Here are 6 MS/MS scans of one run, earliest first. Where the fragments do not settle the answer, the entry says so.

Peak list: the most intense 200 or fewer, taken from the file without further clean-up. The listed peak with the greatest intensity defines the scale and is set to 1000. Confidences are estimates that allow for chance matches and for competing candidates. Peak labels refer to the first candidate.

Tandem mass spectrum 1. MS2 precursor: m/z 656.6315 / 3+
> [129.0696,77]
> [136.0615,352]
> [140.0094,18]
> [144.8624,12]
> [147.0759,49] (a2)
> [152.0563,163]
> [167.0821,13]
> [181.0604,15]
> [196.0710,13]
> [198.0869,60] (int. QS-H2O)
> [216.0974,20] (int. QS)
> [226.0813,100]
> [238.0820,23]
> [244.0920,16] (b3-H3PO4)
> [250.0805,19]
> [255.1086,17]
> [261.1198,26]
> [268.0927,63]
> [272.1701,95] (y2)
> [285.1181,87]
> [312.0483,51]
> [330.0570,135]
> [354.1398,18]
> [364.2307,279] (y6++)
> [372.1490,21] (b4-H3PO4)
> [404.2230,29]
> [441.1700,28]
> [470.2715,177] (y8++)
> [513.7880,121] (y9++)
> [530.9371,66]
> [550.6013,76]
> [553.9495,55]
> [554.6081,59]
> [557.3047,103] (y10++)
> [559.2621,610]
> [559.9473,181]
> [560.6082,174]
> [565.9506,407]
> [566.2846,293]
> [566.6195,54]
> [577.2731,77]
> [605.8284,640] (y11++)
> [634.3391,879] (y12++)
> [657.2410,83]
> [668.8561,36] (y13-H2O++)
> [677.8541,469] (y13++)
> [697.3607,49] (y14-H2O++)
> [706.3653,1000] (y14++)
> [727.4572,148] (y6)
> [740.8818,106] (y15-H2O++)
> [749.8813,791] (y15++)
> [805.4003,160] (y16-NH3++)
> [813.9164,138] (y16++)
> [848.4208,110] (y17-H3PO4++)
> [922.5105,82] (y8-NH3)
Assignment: SSS[Phospho]QSGSGPSSPDSVLRPR - 80%; or S[Phospho]SSQSGSGPSSPDSVLRPR - 10%; or SS[Phospho]SQSGSGPSSPDSVLRPR - 5%

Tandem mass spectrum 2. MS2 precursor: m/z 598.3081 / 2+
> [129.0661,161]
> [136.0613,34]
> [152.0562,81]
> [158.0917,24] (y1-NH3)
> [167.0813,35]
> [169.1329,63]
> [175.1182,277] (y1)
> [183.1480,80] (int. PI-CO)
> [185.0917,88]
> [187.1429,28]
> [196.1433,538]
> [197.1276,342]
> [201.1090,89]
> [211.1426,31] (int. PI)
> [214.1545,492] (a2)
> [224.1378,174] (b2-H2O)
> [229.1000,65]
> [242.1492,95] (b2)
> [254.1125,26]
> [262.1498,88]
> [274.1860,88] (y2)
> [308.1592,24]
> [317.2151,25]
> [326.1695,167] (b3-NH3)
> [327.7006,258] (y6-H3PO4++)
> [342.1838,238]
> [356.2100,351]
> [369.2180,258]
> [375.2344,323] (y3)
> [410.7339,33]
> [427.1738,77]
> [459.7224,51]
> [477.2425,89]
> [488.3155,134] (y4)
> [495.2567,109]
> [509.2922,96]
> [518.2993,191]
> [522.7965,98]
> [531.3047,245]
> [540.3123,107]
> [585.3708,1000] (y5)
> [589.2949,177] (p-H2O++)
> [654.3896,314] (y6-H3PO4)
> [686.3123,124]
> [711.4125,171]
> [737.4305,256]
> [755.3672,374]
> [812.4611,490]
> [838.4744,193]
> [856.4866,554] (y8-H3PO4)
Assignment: QITTS[Phospho]PITVR - 98%

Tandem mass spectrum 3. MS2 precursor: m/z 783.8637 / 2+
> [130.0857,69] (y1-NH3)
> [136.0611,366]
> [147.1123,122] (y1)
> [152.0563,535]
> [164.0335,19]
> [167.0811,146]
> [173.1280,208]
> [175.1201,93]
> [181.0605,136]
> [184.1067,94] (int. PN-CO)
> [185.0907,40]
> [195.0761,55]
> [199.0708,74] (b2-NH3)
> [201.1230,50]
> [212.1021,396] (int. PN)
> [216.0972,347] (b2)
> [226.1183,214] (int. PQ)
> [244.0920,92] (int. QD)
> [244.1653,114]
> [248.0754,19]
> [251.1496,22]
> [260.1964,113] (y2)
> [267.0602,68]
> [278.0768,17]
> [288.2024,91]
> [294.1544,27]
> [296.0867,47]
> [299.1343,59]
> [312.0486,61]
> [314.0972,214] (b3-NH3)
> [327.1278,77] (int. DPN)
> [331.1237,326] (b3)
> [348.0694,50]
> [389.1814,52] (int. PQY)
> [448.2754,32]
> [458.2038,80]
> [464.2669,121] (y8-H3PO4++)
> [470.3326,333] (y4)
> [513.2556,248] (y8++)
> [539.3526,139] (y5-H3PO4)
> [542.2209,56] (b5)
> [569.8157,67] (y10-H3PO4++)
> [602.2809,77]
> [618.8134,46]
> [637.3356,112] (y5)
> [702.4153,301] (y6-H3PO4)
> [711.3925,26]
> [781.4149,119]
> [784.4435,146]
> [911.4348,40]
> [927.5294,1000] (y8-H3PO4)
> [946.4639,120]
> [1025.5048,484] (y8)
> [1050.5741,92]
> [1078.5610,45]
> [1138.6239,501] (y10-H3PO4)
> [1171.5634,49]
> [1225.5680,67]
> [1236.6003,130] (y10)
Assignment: SQDPNPQYS[Phospho]PIIK - 99%
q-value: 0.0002

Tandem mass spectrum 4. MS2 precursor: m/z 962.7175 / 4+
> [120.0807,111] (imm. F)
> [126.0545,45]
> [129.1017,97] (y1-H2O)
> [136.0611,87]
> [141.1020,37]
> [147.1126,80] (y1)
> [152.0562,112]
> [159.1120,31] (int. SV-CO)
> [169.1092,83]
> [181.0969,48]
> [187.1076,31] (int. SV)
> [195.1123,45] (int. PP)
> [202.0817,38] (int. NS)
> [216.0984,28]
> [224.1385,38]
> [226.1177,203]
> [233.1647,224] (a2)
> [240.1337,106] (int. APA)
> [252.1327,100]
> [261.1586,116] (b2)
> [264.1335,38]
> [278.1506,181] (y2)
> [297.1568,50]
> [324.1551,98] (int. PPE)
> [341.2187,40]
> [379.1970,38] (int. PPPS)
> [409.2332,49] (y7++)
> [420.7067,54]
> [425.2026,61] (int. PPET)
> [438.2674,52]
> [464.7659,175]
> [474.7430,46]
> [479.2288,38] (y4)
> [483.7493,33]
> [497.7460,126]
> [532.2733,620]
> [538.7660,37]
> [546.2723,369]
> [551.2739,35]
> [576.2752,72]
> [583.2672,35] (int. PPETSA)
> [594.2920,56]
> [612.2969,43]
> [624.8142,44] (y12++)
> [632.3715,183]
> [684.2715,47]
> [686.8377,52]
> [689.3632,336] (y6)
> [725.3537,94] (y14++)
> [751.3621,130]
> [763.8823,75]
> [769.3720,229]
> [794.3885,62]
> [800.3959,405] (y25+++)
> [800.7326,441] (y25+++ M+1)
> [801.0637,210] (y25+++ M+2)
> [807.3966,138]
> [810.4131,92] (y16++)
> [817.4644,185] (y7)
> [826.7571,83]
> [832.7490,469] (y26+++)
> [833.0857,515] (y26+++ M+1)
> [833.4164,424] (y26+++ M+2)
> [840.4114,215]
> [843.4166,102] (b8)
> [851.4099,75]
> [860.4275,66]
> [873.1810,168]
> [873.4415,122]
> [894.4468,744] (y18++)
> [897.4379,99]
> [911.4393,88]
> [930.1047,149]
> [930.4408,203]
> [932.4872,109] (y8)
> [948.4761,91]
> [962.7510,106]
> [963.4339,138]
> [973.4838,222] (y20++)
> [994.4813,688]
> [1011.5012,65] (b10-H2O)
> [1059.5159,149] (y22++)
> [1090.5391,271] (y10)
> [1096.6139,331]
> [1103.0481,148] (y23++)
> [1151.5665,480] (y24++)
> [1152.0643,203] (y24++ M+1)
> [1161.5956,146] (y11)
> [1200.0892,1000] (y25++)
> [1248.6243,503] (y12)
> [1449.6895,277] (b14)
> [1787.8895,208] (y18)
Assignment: IFPPETSASVAAT[Phospho]PPPSTASAPAAVNSSASADKPLSNMK - 55%; or IFPPETSAS[Phospho]VAATPPPSTASAPAAVNSSASADKPLSNMK - 35%; or IFPPETS[Phospho]ASVAATPPPSTASAPAAVNSSASADKPLSNMK - 5%

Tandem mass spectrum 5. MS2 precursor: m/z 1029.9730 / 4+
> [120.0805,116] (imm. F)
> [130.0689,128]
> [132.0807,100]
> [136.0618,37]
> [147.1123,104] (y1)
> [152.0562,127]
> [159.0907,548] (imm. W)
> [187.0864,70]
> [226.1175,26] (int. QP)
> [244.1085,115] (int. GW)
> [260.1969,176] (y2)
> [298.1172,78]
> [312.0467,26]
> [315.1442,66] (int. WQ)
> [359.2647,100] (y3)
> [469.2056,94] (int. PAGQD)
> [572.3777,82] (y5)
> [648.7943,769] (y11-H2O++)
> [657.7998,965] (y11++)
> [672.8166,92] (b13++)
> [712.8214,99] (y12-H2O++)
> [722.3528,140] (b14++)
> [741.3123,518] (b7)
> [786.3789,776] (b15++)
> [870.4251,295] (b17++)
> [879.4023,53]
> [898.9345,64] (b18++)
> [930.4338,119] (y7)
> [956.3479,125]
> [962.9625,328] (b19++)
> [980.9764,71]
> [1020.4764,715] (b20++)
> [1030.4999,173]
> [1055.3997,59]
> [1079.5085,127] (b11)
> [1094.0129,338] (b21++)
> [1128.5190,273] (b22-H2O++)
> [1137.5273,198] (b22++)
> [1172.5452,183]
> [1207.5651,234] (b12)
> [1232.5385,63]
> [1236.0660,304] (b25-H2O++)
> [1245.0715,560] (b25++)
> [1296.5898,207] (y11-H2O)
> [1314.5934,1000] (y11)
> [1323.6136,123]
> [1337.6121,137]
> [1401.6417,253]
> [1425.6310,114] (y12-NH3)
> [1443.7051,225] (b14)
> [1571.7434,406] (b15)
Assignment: [Gln->pyro-Glu]-QATADRDPAGLQHVQPAGQDFSASGWQPGTEY[Phospho]DNVVLK - 98%
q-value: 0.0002

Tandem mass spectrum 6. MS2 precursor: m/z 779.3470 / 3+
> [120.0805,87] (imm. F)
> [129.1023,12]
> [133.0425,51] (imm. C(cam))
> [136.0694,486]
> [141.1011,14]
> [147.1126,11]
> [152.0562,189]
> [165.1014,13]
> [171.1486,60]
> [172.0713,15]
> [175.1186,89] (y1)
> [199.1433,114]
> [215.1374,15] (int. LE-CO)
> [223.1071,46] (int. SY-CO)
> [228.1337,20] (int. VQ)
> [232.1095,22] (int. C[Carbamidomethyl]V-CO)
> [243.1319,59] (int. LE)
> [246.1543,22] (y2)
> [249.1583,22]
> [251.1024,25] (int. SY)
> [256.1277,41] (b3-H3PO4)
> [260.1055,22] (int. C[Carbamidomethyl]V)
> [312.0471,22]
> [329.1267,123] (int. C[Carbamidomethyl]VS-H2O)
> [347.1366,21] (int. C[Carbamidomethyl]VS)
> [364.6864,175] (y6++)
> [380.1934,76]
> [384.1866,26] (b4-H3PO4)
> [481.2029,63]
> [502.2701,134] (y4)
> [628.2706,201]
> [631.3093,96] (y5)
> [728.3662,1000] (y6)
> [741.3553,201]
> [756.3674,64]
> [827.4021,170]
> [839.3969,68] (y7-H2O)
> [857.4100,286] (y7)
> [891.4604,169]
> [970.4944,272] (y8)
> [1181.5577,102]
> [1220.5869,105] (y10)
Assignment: SS[Phospho]VQDFIC[Carbamidomethyl]VSYLEPEQQAR - 50%; or S[Phospho]SVQDFIC[Carbamidomethyl]VSYLEPEQQAR - 45%

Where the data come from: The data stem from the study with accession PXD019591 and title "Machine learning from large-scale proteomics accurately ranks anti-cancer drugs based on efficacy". The sample was obtained from Homo sapiens. Urea lysis, trypsin digestion, Oasis HLB desalting, TiO2 phosphopeptide enrichment; LC-MS/MS on Dionex UltiMate 3000 with Q Exactive Plus, 60 min gradient, data-dependent HCD acquisition. Sample conditions: material: cancer cell line. Proteolytic enzyme: trypsin. Spectra from Q Exactive Plus.